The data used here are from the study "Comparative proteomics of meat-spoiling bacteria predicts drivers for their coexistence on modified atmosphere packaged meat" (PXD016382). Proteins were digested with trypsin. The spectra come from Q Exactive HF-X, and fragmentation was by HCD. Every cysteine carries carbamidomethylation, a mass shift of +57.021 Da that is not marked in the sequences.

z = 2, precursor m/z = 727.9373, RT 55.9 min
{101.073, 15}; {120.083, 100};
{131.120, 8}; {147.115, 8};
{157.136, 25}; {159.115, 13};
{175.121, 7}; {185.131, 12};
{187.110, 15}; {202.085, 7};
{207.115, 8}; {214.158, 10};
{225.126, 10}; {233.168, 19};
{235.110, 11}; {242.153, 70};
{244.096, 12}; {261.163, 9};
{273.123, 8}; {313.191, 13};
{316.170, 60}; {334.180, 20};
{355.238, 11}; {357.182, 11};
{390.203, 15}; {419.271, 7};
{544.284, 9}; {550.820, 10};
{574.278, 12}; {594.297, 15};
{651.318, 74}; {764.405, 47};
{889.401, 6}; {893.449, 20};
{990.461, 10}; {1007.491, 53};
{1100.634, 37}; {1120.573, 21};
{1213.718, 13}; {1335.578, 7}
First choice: IQLPSEELIVSVK (prob. 90%)
Modified residues: none
Calculated mass: 1453.8392 Da
Matched intensity: 22%
Bonds covered: 3 of 12
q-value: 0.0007
From protein: Ribonuclease J (rnj, A0AAW9K6W0)
Position in protein: 269-281
Protein's organism: Carnobacterium maltaromaticum
Order taken from the database: I1-Q2, P4-V12
Interpreted peaks:
147.115 → y1
1100.634 → y10
550.820 → y10^2+
1213.718 → y11
242.153 → b2
355.238 → b3
225.126 → b2-NH3
214.158 → a2
101.073 → immonium Q
Probable second peptide in the scan: AIQLSNAFTDTEWEHFDR/3 at m/z 727.35, with y1 175.121, b2 185.131, b3 313.191, y4 574.278, y6 889.401, y10 1335.578